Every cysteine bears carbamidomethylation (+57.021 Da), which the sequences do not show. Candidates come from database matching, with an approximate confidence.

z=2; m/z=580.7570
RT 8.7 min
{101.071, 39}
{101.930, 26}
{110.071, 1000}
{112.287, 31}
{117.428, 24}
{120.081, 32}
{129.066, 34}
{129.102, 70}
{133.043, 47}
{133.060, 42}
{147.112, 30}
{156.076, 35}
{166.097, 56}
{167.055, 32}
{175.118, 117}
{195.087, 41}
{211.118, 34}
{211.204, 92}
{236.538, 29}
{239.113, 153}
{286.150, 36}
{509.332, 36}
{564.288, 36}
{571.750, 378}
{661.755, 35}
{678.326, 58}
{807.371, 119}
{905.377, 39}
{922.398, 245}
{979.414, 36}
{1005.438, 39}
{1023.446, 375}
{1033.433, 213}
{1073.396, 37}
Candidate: HTDENNFQR
Reliability: near certain, 99%
Not ruled out: nothing close
Mods: none
Chemical formula: C47H69N17O18
Error: -1.0 ppm
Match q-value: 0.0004
From protein: 26S proteasome non-ATPase regulatory subunit 2 (LOC116287649, A0A6P8HCE6)
Residues: 206-214
Precursor neutral mass: 1159.499 Da
Stretches of unproven order: N6-Q8
Ions assigned: 101.071 immonium Q | 110.071 immonium H | 120.081 immonium F | 175.118 y1 | 211.118 a2 | 239.113 b2 | 286.150 y2-NH3 | 564.288 y4 | 571.750 precursor-H2O++ | 678.326 y5 | 807.371 y6 | 905.377 y7-NH3 | 922.398 y7 | 1005.438 y8-H2O | 1023.446 y8

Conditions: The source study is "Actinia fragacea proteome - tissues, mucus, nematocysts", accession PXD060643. Organism: Actinia fragacea. Experimental condition: material: nematocysts; extract: SDT buffer protein extract, trypsin digest. For digestion, trypsin was used. Spectrometer: Q Exactive HF.